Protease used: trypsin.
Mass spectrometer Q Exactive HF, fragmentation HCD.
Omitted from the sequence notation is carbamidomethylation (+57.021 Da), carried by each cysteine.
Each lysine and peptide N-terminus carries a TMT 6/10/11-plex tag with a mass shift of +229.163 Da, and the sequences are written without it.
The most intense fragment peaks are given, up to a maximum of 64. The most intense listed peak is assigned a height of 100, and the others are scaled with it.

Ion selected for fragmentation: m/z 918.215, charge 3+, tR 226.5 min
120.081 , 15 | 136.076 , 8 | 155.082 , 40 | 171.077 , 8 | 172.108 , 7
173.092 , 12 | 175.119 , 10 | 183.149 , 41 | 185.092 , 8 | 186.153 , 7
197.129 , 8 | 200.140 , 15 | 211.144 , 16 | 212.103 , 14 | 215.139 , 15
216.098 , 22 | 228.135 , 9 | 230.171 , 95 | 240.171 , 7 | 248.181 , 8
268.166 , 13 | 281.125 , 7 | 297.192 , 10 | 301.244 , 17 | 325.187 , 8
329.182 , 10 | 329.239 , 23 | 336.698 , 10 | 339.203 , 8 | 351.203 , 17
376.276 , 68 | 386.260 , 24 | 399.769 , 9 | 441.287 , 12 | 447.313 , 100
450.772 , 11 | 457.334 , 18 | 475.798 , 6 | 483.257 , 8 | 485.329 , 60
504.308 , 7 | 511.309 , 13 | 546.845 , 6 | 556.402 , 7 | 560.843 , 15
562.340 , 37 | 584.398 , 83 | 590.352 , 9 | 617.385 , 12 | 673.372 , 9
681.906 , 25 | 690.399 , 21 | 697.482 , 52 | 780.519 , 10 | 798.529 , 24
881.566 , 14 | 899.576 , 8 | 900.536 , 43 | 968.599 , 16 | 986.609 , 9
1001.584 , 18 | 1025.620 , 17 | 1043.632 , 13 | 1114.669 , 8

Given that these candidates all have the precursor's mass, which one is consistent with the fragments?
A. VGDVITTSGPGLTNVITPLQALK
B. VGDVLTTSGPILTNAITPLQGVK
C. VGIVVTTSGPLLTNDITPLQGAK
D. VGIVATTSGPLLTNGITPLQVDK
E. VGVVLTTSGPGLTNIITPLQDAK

E = VGVVLTTSGPGLTNIITPLQDAK.

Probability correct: 0.99
Fragment annotation:
155.082 → GP internal
183.149 → PL-CO internal
197.129 → LT-H2O internal
200.140 → NI-CO internal
211.144 → PL internal
212.103 → GPG internal
215.139 → LT internal
216.098 → TN internal
228.135 → NI internal
230.171 → whole tag
268.166 → PGL internal
301.244 → a1
325.187 → GPGL internal
329.182 → LTN internal
329.239 → b1
336.698 → y4-H2O²⁺
339.203 → PLQ internal
376.276 → y1
386.260 → b2
447.313 → y2
450.772 → y6²⁺
457.334 → a3
483.257 → PGLTN internal
485.329 → b3
556.402 → a4
562.340 → y3
584.398 → b4
673.372 → y4-NH3
690.399 → y4
697.482 → b5
780.519 → b6-H2O
798.529 → b6
881.566 → b7-H2O
899.576 → b7
900.536 → y6
968.599 → b8-H2O
986.609 → b8
1001.584 → y7
1025.620 → b9-H2O
1043.632 → b9
1114.669 → y8